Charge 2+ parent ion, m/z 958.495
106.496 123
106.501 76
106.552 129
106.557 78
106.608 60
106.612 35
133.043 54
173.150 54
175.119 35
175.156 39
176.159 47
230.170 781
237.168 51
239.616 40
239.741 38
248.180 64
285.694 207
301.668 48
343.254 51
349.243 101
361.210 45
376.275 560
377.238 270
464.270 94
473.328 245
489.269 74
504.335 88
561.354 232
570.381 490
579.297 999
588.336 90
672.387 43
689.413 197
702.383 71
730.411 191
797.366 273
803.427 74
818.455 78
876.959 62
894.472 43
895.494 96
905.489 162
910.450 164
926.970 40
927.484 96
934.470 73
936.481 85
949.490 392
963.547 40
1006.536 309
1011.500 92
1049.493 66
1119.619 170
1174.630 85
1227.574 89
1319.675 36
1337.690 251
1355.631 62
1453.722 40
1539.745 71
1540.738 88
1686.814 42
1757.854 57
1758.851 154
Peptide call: (tmt)-FSDW(diox)ITSEQGQK(tmt), probability 90%
PTMs: a TMT 6/10/11-plex tag on the N-terminus, dioxidation on W4 and a TMT 6/10/11-plex tag on K12 | Elemental formula: C79[13C]8H132N18[15N]2O28 | Calculated mass: 1914.9729 Da | Explained intensity: 62% | Backbone bonds with an ion: 11 of 11 | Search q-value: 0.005 | Taxon: Oceanidesulfovibrio marinus | Neutral mass: 1914.975 Da | Order not shown by the fragments: none
Fragment ions:
376.275: y1
504.335: y2
561.354: y3
689.413: y4
818.455: y5
905.489: y6
1006.536: y7
1119.619: y8
1337.690: y9
1539.745: y11
377.238: b1
464.270: b2
579.297: b3
797.366: b4
910.450: b5
1011.500: b6
1227.574: b8
1355.631: b9
672.387: y4-NH3
1319.675: y9-H2O
349.243: a1
949.490: p-H2O^2
230.170: tag ion
1540.738: y11 isotope

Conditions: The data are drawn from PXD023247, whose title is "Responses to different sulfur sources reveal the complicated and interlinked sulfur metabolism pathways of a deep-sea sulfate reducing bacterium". The analysed material came from Oceanidesulfovibrio marinus. Conditions of this sample: run type: fraction series; strain: CS1; material: cells. The proteins were cleaved with trypsin. The instrument was Q Exactive Plus, and the fragmentation method was HCD.